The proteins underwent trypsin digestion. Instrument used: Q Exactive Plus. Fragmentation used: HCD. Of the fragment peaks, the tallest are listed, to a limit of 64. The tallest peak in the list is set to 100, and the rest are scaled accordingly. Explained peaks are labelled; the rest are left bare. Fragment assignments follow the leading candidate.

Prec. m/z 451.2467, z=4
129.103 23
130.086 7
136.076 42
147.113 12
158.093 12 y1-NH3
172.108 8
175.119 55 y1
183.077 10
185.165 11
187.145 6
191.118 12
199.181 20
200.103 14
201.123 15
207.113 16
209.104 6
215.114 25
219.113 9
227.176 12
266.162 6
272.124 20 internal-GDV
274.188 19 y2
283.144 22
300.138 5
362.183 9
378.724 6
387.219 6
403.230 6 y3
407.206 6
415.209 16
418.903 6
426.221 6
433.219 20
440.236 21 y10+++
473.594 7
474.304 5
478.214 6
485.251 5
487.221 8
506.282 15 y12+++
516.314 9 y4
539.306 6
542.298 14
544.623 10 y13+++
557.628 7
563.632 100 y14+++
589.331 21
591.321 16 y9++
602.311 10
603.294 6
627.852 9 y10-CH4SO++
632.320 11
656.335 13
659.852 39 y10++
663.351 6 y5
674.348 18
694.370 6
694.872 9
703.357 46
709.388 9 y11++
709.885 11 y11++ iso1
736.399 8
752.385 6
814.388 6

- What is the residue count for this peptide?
  It contains 15 residues.

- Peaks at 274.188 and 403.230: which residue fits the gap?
  The residue mass of glutamate (E) is 129.043, which matches the gap of 129.042.

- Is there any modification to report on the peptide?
  Yes, report oxidation on M11.

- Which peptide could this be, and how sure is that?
  IGDVVHKDKFM(+15.99)IEVR, probability 99%

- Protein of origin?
  Endoribonuclease Dcr-2 (Dcr-2, A1ZAW0), residues 929 to 943 (other genes whose proteins hold it: 1).

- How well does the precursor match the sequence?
  m/z (calc) = 451.2462; error = +1.1 ppm.

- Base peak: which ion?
  The ion observed at m/z 563.632 is y14+++. It represents the last 14 residues (GDVVHKDKFMIEVR), charge 3+.